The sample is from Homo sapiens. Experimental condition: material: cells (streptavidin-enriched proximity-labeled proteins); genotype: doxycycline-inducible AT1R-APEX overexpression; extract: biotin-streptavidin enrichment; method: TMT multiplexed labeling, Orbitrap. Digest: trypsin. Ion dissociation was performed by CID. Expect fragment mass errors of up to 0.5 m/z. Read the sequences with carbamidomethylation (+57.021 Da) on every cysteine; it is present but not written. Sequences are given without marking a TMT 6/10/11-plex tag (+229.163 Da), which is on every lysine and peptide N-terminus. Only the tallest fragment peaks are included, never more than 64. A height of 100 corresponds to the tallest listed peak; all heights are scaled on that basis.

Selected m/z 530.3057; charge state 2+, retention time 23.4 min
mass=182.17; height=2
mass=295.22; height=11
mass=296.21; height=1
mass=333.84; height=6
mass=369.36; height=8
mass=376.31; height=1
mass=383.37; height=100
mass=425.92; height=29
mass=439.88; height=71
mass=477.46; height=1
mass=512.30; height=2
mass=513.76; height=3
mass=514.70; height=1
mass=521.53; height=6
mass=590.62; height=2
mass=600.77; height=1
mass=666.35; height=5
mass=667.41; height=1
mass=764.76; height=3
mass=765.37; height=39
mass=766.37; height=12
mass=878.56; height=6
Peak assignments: y1+ (182.17) | y2+ (295.22) | b4+ (666.35) | b4++ (333.84) | b5+ (765.37) | b5++ (383.37) | b6+ (878.56) | b6++ (439.88) | precursor-H2O++ (521.53) | b4+ iso1 (667.41) | b5+ iso1 (766.37)
Candidate peptides:
  HGLEVIY [high]
Molecular formula: C47[13C]4H79N10[15N]O13
Monoisotopic mass: 1058.5963 Da
Precursor mass error: +0.5 ppm
Backbone bonds with an ion: 3 of 6
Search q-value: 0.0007
Peptide ends: one end was not made by the enzyme
Stretches of unproven order: H1-E4